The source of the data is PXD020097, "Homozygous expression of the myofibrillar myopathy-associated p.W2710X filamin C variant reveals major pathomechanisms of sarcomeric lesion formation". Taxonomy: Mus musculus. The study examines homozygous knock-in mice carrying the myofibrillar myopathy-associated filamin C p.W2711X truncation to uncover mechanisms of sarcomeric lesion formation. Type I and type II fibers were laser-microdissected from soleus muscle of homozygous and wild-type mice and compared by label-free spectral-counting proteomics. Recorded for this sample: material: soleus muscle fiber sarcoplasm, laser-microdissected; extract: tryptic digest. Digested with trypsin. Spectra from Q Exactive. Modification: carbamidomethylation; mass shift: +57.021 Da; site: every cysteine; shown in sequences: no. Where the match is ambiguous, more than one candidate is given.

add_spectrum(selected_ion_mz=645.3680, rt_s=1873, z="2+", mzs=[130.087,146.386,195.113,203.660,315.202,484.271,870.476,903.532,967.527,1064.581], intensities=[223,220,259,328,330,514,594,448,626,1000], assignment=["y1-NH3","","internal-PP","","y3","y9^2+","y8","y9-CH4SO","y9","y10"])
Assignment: KPPPPTPM(ox)IPAK
ID confidence: 0.90
Modifications: oxidation on M8
Chemical formula: C60H100N14O15S
Explained intensity: 88%
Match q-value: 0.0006
Source protein: Titin (Ttn, A2ASS6)
Protein positions: 9900-9911
Species: Mus musculus
Neutral mass: 1288.721 Da
Order not shown by the fragments: K1-P2, P5-I9, P10-K12